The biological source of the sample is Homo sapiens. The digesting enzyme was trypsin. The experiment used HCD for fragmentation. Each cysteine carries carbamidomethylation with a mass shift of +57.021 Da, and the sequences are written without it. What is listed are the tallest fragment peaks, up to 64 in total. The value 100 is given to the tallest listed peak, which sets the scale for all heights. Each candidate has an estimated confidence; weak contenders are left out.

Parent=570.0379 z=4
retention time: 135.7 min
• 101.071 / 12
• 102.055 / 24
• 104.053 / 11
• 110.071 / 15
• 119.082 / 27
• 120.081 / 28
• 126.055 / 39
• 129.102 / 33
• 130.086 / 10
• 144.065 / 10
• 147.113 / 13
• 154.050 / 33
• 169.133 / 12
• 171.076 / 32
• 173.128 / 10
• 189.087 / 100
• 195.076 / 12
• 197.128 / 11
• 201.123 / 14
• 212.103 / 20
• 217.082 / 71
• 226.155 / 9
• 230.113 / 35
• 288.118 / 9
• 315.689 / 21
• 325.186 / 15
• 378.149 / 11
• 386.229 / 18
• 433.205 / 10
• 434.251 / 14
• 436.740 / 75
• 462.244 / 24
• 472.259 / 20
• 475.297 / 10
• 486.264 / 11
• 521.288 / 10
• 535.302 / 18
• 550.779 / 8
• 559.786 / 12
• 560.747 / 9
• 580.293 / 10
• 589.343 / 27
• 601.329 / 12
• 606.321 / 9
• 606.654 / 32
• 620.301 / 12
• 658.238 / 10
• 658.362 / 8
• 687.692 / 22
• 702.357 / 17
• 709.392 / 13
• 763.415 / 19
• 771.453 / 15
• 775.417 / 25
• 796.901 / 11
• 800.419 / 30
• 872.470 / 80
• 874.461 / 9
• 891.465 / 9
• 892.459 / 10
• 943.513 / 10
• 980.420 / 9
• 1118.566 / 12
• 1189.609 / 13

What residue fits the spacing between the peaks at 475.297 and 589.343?
With a residue mass of 114.043, asparagine (N) matches the gap of 114.046.

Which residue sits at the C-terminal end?
K (lysine).

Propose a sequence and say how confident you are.
SEPNLHPVLMSEAPWNTRAK - 0.90

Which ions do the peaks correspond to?
102.055 = immonium E, 104.053 = immonium M, 110.071 = immonium H, 129.102 = y_1-18, 130.086 = y_1-17, 147.113 = y_1, 169.133 = internal PV-28, 189.087 = a_2, 197.128 = internal PV, 201.123 = y_2-17, 212.103 = internal PN, 217.082 = b_2, 288.118 = internal SEA, 325.186 = internal PNL, 436.740 = y_7(2+), 462.244 = internal PNLH, 472.259 = y_8(2+), 475.297 = y_4, 550.779 = b_10-18(2+), 559.786 = b_10(2+), 580.293 = y_10(2+), 589.343 = y_5, 658.362 = internal PNLHPV, 687.692 = y_18(3+), 702.357 = y_12(2+), 775.417 = y_6, 800.419 = y_14(2+), 872.470 = y_7, 943.513 = y_8, 1118.566 = b_10

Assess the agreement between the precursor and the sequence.
The deviation from the calculated m/z of 570.0416 is -6.4 ppm.